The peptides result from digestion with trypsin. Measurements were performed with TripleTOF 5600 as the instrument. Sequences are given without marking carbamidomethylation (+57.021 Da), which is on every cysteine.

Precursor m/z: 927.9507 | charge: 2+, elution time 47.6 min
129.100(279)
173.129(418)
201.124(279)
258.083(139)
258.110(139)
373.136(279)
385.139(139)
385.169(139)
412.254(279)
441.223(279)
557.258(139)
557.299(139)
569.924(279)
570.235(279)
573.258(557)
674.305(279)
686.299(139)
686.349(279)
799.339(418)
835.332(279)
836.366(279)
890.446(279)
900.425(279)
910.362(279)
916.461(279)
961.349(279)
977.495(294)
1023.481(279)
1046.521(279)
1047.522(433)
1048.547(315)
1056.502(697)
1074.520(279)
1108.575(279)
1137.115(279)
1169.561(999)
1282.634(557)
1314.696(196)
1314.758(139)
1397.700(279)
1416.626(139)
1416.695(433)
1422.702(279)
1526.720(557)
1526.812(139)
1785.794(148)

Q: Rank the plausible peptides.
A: {"SLQEDILKETSGDYEK": "secure, 99%"}

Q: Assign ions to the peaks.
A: 799.339 = y7+; 1056.502 = y9+; 1169.561 = y10+; 1282.634 = y11+; 1397.700 = y12+; 1526.720 = y13+; 201.124 = b2+; 573.258 = b5+; 686.349 = b6+; 1416.695 = b13+; 910.362 = y8-H2O+; 173.129 = a2+; 258.110 = internal-QE; 373.136 = internal-QED

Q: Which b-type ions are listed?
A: b2, b5, b6 and b13.

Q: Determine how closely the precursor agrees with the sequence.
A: The theoretical m/z is 927.9520, which gives an error of -1.4 ppm.

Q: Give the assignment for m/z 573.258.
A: m/z 573.258 corresponds to b5+, i.e. the first 5 residues (SLQED), charge 1+.

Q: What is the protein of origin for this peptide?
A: Annexin (A0A8C2D8T5), residues 316 to 331 (not unique: other genes encoding it, 17).